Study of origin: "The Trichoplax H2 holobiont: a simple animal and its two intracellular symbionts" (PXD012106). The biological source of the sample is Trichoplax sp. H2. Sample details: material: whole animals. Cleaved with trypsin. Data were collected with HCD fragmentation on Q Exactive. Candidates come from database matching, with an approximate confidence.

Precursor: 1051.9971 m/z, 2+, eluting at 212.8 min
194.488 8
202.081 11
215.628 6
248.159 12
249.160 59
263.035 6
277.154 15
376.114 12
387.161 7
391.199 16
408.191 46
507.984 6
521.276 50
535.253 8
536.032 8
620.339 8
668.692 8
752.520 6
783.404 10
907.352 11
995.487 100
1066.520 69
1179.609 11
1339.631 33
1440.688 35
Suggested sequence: YINSGQTC[+57.0215]IAPDYVLC[+57.0215]TK (confidence 99%)
Calculated mass: 2101.9813 Da
Explained intensity: 89%
Protein: Aldehyde dehydrogenase (TRIADDRAFT_59449, B3S5R6)
Residues: 269-286
Precursor neutral mass: 2101.980 Da
Assigned peaks:
m/z 248.159: y2 +TK
m/z 408.191: y3 +C[+57.0215]
m/z 521.276: y4 +L
m/z 620.339: y5 +V
m/z 783.404: y6 +Y
m/z 995.487: y8 +PD
m/z 1066.520: y9 +A
m/z 1179.609: y10 +I
m/z 1339.631: y11 +C[+57.0215]
m/z 1440.688: y12 +T
m/z 277.154: b2 +YI
m/z 391.199: b3 +N
m/z 535.253: b5 +SG
m/z 907.352: b8-NH3
m/z 249.160: a2
m/z 202.081: internal-NS
m/z 387.161: internal-NSGQ